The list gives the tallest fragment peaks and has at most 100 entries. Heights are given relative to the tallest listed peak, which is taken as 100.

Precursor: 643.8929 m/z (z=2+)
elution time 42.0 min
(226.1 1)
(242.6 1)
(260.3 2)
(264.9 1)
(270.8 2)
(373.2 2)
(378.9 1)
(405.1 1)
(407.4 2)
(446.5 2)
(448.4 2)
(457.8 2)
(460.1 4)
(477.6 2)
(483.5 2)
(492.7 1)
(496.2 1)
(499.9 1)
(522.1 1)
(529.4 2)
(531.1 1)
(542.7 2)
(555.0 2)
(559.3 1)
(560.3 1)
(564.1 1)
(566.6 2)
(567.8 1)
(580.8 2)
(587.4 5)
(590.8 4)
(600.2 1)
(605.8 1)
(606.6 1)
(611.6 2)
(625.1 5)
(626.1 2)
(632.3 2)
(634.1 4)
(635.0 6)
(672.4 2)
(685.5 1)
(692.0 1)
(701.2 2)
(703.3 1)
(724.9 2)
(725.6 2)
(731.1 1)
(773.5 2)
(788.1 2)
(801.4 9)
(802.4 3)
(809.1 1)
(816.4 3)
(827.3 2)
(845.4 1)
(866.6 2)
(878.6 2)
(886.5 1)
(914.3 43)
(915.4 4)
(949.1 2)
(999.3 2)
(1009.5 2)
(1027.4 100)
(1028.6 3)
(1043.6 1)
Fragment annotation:
260.3 → y2+
460.1 → b4+
801.4 → b7+
914.3 → b8+
1027.4 → b9+
1009.5 → b9-H2O+
635.0 → precursor-H2O++
802.4 → b7+ iso1
915.4 → b8+ iso1
1028.6 → b9+ iso1
Candidates:
* SRSEVLELIKL	near certain, 99%
PTMs: none
Molecular formula: C57H103N15O18
Precursor mass error: +8.3 ppm
Bond coverage: 4 of 10
Source protein: GTP cyclohydrolase 1 (folE, A0A2T5IQW0)
Protein positions: 175-185
Precursor neutral mass: 1285.771 Da
Residues the ladder does not order: S1-E4, V5-E7, K10-L11

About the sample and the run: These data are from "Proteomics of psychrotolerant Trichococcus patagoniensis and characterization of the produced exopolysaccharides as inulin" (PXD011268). The sample was sourced from Trichococcus patagoniensis. Sample conditions: strain: DSM 18806T; material: cells; treatment: growth at 0 °C; extract: French press lysate, in-gel tryptic digest; fraction: gel slice d. Digested with trypsin. Note that the data were acquired on LTQ Orbitrap with CID fragmentation. Fragments were measured at unit resolution, so match them within 0.5 m/z.